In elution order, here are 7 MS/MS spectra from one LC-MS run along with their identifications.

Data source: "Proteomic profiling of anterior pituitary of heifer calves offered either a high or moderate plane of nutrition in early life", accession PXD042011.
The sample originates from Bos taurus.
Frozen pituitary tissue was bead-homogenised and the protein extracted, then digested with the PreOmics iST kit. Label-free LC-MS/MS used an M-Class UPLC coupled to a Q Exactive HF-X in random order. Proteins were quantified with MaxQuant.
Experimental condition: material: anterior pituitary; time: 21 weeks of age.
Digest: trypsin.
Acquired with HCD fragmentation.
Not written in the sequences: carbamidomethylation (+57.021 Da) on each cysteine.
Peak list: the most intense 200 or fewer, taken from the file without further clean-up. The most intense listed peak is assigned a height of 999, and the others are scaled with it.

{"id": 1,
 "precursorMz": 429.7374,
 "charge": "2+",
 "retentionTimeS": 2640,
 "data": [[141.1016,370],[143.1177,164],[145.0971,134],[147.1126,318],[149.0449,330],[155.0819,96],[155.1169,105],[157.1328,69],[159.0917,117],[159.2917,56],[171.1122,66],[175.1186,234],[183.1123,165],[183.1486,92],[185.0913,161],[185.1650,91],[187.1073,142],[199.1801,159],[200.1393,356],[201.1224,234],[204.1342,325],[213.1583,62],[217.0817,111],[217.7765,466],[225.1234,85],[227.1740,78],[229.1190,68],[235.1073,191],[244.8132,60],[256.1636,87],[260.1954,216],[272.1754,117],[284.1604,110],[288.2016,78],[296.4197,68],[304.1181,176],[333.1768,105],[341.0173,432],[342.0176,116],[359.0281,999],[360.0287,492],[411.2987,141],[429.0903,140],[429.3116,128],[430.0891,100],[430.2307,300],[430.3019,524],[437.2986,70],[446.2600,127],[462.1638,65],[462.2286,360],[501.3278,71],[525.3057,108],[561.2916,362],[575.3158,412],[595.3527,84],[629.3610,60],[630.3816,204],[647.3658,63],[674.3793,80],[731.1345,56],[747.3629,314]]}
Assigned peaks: 175.1186 (y1); 462.2286 (y4); 575.3158 (y5); 674.3793 (y6); 185.0913 (b2); 284.1604 (b3); 256.1636 (a3)
ID: (+42.01)-AAVLSAER
How sure: probable
Modifications: acetylation on the N-terminus
Mass error: -0.5 ppm
Explained intensity: 12%
Bond coverage: 4 of 7
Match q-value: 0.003
Protein match: Golgi resident protein GCP60 (ACBD3, F1MRE5)
Order taken from the database: A1-A2, S5-E7

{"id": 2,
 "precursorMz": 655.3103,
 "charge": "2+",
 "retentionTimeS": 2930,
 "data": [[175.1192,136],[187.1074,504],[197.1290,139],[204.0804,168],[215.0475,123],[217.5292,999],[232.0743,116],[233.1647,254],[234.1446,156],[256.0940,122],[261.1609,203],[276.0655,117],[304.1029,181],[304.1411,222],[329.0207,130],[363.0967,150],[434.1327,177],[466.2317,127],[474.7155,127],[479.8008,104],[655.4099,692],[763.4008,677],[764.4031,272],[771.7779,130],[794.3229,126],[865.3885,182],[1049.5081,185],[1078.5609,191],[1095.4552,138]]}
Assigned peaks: 234.1446 (y2); 466.2317 (y4); 763.4008 (y7); 232.0743 (b2); 434.1327 (b4); 204.0804 (a2); 363.0967 (int. CDS); 764.4031 (y7 M+1)
ID: ACDSLPSIMTSK
How sure: probable
Modifications: only the fixed ones
Mass error: +0.5 ppm
Explained intensity: 27%
Bond coverage: 5 of 11
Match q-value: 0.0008
Protein match: Plasmalemma vesicle associated protein (PLVAP, Q3ZC85)
Order taken from the database: A1-C2, D3-S4, P6-I8, M9-T10, S11-K12

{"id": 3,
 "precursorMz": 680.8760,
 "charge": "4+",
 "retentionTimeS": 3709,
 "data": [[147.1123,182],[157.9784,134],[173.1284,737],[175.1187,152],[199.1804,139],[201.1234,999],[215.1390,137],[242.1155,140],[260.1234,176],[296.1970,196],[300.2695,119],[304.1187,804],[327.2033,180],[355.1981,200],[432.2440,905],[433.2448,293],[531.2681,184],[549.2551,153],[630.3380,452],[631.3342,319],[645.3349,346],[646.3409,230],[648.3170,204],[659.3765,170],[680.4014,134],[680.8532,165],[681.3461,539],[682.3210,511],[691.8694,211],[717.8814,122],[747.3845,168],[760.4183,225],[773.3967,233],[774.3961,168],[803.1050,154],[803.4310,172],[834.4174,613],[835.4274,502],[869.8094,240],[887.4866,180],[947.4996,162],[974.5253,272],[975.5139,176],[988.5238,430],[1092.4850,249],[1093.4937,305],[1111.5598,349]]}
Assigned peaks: 147.1123 (y1); 549.2551 (y5); 648.3170 (y6); 747.3845 (y7); 974.5253 (y9); 1111.5598 (y10); 803.1050 (y22^3); 869.8094 (y24^3); 201.1234 (b2); 296.1970 (b3-18); 173.1284 (a2); 327.2033 (int. NLV)
ID: ISISDVDNKKPVVTIHNLVVSEGEK
How sure: probable
Modifications: none
Mass error: -0.3 ppm
Explained intensity: 28%
Bond coverage: 9 of 24
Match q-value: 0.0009
Protein match: FRAS1-related extracellular matrix protein 2 (FREM2, F1MFH3)
Order taken from the database: S4-I15, N17-L18, S21-E24

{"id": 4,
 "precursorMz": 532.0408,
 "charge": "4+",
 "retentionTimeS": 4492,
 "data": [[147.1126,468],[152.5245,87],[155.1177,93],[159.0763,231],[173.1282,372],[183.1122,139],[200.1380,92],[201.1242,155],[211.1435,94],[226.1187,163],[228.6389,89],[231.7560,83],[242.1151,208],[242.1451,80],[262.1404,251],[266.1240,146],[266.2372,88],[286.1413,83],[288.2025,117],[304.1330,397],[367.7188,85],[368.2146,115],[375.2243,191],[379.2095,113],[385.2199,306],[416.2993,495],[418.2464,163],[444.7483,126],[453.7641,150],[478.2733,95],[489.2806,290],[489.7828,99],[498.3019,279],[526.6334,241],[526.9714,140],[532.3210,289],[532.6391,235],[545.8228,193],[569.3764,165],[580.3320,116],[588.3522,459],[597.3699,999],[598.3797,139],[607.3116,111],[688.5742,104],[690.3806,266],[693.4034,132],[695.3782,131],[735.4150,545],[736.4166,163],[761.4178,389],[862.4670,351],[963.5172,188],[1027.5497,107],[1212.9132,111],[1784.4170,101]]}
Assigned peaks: 147.1126 (y1); 416.2993 (y3); 588.3522 (y5); 735.4150 (y6); 368.2146 (y6^2); 963.5172 (y8); 1027.5497 (y20^2); 159.0763 (b2); 200.1380 (y3-17^2); 242.1151 (b3-18); 266.1240 (int. GAH); 286.1413 (int. GLD); 379.2095 (int. GAHL); 736.4166 (y6 M+1)
ID: ASTVGAHLPASGLDIFGDLRK
How sure: probable
Modifications: none
Mass error: +0.6 ppm
Explained intensity: 29%
Bond coverage: 7 of 20
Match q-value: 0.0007
Protein match: Signal peptidase complex catalytic subunit SEC11 (SEC11C, A0AAA9T6A1)
Order taken from the database: T3-L13, D14-I15, G17-D18, L19-R20
Likely interfering peptide: RLDLVHTAALMLDK (3+), giving 262.1404 (y2); 375.2243 (y3); 385.2199 (b3); 498.3019 (b4); 597.3699 (b5); 690.3806 (y6); 761.4178 (y7); 862.4670 (y8)

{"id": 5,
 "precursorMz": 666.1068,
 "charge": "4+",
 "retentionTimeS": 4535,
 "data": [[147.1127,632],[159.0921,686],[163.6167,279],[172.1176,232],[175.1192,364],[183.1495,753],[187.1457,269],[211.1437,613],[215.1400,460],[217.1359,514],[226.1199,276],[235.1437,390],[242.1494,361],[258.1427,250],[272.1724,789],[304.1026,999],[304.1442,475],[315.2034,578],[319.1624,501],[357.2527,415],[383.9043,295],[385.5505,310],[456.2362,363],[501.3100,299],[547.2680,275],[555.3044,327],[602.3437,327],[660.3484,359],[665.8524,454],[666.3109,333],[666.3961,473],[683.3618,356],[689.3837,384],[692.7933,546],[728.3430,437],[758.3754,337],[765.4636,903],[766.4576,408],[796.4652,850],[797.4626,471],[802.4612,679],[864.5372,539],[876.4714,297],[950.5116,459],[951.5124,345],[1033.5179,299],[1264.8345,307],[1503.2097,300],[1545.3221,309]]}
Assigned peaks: 147.1127 (y1); 357.2527 (y3); 501.3100 (y5); 602.3437 (y6); 689.3837 (y7); 802.4612 (y8); 728.3430 (b6); 242.1494 (y5-18^2); 796.4652 (y15-17^2)
ID: DMRPVETHSLQTLHTILSTGSPLK
How sure: probable
Modifications: none
Mass error: +0.9 ppm
Explained intensity: 20%
Bond coverage: 7 of 23
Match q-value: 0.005
Protein match: Acetoacetyl-CoA synthetase (AACS, A0A3Q1MCE5)
Order taken from the database: D1-E6, T7-I16, G20-S21, P22-L23

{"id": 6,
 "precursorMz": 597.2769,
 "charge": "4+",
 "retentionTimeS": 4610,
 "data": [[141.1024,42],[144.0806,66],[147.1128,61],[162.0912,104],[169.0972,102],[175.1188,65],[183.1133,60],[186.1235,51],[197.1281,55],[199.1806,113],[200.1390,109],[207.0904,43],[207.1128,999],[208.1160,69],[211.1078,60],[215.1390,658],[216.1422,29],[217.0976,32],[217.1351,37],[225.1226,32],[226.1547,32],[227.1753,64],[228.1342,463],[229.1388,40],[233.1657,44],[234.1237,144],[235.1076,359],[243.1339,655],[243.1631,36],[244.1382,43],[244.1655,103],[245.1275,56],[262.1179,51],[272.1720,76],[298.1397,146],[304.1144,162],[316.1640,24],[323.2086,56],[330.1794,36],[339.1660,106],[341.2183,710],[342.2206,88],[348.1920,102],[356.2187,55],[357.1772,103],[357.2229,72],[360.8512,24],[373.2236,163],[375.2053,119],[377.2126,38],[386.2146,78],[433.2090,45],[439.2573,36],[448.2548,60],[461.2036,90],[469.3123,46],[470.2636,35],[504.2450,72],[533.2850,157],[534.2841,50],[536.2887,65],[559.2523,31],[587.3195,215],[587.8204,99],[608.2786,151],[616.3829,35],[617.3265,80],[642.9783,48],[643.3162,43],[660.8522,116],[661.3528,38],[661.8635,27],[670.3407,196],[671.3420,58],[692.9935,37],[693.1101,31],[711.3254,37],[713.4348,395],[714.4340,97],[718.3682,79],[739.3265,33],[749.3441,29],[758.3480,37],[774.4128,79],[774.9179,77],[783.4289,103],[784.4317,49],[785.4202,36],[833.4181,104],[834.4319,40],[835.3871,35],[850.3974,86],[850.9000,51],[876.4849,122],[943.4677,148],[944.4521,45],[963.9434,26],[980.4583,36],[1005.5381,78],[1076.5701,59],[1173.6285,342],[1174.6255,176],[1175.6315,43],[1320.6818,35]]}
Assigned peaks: 175.1188 (y1); 377.2126 (y3); 448.2548 (y4); 608.2786 (y5); 739.3265 (y6); 670.3407 (y17^3); 980.4583 (b8); 559.2523 (b9^2)
ID: MMDKVEFVHMLNATMCATTR
How sure: probable
Modifications: only the fixed ones
Mass error: +0.6 ppm
Explained intensity: 5%
Bond coverage: 8 of 19
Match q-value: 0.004
Protein match: Serine--tRNA ligase, cytoplasmic (SARS1, Q9GMB8)
Order taken from the database: M1-D3, K4-V8, M10-T14
Likely interfering peptide: IEINFPAEYPFKPPK (3+), giving 147.1128 (y1); 243.1339 (b2); 244.1655 (y2); 341.2183 (y3); 356.2187 (b3); 469.3123 (y4); 470.2636 (b4); 616.3829 (y5); 617.3265 (b5); 713.4348 (y6); 785.4202 (b7); 1005.5381 (y8); 1076.5701 (y9); 1173.6285 (y10)

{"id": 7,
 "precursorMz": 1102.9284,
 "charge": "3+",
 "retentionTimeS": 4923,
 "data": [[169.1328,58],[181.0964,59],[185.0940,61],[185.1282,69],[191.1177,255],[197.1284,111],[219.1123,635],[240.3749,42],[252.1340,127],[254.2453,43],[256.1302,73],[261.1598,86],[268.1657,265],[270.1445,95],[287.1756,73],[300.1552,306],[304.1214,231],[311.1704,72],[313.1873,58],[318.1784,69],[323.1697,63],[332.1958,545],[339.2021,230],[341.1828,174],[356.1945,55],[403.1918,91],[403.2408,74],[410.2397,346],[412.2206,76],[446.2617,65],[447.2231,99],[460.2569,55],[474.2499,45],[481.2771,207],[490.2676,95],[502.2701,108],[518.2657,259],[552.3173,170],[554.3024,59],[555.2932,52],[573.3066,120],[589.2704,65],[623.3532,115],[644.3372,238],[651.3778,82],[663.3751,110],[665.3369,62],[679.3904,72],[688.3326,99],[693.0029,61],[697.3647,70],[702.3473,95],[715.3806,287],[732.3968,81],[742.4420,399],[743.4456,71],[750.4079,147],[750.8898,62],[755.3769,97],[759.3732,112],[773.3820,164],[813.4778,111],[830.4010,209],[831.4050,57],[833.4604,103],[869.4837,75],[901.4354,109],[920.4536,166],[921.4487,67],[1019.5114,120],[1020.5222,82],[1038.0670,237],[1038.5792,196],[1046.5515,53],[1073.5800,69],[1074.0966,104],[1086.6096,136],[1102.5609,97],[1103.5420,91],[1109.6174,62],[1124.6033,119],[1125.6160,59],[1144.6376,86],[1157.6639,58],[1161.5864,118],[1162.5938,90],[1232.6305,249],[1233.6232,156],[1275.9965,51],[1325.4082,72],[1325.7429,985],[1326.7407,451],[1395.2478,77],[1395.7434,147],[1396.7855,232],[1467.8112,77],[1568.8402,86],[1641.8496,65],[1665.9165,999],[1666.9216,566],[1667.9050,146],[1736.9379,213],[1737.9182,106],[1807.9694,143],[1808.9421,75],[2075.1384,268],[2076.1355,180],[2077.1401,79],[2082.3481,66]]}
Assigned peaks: 446.2617 (y4); 742.4420 (y7); 813.4778 (y8); 1086.6096 (y11); 1157.6639 (y12); 1325.7429 (y14); 663.3751 (y14^2); 1396.7855 (y15); 1467.8112 (y16); 1568.8402 (y17); 1665.9165 (y18); 833.4604 (y18^2); 1736.9379 (y19); 1807.9694 (y20); 2075.1384 (y23); 1038.0670 (y23^2); 1073.5800 (y24^2); 1144.6376 (y26^2); 1395.2478 (y31^2); 219.1123 (b2); 332.1958 (b3); 403.2408 (b4); 518.2657 (b5); 702.3473 (b7); 773.3820 (b8); 920.4536 (b9); 1019.5114 (b10); 1161.5864 (b12); 1232.6305 (b13); 1641.8496 (b18); 755.3769 (b8-18); 191.1177 (a2); 490.2676 (a5); 169.1328 (int. PV-28); 185.1282 (int. LA); 197.1284 (int. PV); 252.1340 (int. APT-18); 256.1302 (int. PSA); 261.1598 (int. FL); 268.1657 (int. APV); 270.1445 (int. APT); 300.1552 (int. LAD); 311.1704 (int. AAAP); 313.1873 (int. VAAA); 318.1784 (int. AFV); 339.2021 (int. AAPV); 341.1828 (int. AAPT); 410.2397 (int. PVAAA); 447.2231 (int. FLAD); 743.4456 (y7 M+1); 921.4487 (b9 M+1); 1020.5222 (b10 M+1); 1162.5938 (b12 M+1); 1233.6232 (b13 M+1); 1326.7407 (y14 M+1); 1395.7434 (y31^2 M+1); 1666.9216 (y18 M+1); 2076.1355 (y23 M+1); 2077.1401 (y23 M+2)
ID: AFLADPSAFVAAAPVAAAPTAAPAATTAAPAKVEAK
How sure: secure
Modifications: none
Mass error: -0.8 ppm
Explained intensity: 70%
Bond coverage: 22 of 35
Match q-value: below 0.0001
Protein match: 60S acidic ribosomal protein P0 (RPLP0, F1MDN4)
Order taken from the database: A1-F2, P6-S7, P14-A16, P23-A24, T26-A28, P30-K32, V33-K36